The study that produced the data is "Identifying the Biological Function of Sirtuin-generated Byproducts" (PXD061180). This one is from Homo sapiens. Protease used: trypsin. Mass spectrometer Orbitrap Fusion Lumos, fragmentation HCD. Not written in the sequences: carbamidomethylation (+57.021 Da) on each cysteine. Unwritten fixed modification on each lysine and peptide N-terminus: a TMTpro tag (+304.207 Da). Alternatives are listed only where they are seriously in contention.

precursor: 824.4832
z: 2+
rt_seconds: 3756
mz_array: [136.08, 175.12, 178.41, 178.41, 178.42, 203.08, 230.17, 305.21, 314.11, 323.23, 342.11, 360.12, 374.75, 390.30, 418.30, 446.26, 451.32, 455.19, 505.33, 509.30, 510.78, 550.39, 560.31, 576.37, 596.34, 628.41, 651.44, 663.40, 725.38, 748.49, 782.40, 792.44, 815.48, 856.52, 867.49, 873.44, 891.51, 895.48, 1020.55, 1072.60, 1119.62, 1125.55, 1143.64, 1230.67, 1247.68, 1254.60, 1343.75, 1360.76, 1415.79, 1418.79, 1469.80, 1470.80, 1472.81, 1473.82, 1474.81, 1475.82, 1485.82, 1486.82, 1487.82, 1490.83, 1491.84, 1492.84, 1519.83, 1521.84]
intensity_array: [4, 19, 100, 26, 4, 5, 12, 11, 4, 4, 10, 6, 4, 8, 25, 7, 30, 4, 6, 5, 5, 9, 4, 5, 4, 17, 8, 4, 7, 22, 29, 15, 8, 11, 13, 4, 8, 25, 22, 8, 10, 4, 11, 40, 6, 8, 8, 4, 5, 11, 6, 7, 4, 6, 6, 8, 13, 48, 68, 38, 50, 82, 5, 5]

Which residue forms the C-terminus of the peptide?
R, that is, arginine.

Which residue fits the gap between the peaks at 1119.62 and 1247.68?
The difference is 128.06, which corresponds to glutamine (Q), residue mass 128.06.

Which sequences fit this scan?
  LSASEVEVQLIR (0.99)

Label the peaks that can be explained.
175.12 → y1
305.21 → intact tag
390.30 → a1
418.30 → b1
505.33 → b2
576.37 → b3
628.41 → y5
663.40 → b4
792.44 → b5
815.48 → parent-H2O^2
856.52 → y7
891.51 → b6
1020.55 → b7
1072.60 → y9
1119.62 → b8
1143.64 → y10
1230.67 → y11
1247.68 → b9
1360.76 → b10